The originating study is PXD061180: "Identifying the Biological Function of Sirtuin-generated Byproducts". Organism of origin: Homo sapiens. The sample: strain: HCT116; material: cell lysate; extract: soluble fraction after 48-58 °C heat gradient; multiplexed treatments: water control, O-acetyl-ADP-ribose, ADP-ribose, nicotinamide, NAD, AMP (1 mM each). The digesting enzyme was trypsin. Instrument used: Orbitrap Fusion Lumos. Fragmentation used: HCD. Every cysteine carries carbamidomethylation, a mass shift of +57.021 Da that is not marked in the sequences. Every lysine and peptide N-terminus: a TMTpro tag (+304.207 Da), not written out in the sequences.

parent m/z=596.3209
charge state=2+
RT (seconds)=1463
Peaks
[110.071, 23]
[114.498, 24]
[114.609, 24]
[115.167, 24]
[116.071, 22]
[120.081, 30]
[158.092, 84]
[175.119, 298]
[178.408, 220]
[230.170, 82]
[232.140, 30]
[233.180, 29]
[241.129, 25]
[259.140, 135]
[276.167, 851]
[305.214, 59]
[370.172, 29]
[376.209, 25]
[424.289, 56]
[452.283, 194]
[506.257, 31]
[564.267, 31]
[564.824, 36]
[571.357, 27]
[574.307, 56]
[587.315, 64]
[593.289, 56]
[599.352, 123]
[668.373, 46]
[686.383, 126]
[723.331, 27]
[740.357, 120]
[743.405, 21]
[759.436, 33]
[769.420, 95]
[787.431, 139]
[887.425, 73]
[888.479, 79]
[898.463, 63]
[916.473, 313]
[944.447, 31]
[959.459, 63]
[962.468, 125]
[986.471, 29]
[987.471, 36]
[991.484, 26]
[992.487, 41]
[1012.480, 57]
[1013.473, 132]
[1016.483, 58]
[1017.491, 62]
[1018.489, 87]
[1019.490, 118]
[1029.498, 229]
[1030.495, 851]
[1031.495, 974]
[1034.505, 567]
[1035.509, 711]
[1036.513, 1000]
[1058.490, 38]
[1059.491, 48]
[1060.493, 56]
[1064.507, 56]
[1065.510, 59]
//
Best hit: FFSTETR, 99%
Modifications: only the fixed ones | Calculated monoisotopic mass: 1190.6256 Da | Precursor error: +1.4 ppm | Explained intensity: 33% | Cleavages seen: 6 of 6 | Protein match: Platelet-activating factor acetylhydrolase 2, cytoplasmic (PAFAH2, Q99487) | Species: Homo sapiens | Observed mass: 1190.627 Da | Residues the ladder does not order: none
Identified fragments:
immonium F 120.081
y1-NH3 158.092
y1 175.119
y2-NH3 259.140
y2 276.167
tag ion 305.214
a1 424.289
b1 452.283
y4 506.257
a2 571.357
p-H2O^2 587.315
y5 593.289
b2 599.352
b3-H2O 668.373
b3 686.383
y6-NH3 723.331
y6 740.357
a4 759.436
b4-H2O 769.420
b4 787.431
a5 888.479
b5-H2O 898.463
b5 916.473